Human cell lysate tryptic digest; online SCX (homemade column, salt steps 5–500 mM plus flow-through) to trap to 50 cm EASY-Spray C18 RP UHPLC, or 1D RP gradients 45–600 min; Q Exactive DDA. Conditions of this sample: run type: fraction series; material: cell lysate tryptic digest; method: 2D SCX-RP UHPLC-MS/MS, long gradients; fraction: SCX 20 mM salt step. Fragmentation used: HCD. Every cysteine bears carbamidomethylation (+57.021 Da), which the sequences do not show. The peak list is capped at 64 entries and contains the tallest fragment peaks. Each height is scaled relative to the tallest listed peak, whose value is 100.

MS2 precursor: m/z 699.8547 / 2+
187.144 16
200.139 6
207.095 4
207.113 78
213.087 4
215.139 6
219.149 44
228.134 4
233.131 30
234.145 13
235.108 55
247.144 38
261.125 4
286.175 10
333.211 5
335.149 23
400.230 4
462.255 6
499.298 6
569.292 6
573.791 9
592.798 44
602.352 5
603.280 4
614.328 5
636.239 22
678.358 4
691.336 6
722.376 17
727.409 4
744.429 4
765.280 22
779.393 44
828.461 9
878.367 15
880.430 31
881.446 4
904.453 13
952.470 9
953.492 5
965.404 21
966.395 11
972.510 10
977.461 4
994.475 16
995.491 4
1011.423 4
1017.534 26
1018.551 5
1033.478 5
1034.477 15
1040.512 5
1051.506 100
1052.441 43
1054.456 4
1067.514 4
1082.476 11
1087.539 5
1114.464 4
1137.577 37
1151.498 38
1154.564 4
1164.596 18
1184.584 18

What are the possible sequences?
#1 SFIGNTGPYEVSK: 99%

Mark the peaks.
207.113 = a(2), 234.145 = y(2), 235.108 = b(2), 261.125 = PY internal, 333.211 = y(3), 462.255 = y(4), 573.791 = y(11)-18(2+), 603.280 = b(6)-17, 691.336 = parent-17(2+), 722.376 = y(6), 779.393 = y(7), 880.430 = y(8), 977.461 = y(9)-17, 994.475 = y(9), 1033.478 = y(10)-18, 1034.477 = y(10)-17, 1051.506 = y(10), 1164.596 = y(11)

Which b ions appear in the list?
b2.

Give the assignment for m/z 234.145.
The m/z 234.145 peak is y(2), meaning the last 2 residues (SK), charge 1+.

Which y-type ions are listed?
y2, y3, y4, y6, y7, y8, y9, y10 and y11.

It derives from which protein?
Translin-associated protein X (TSNAX, Q99598), residues 229 to 241.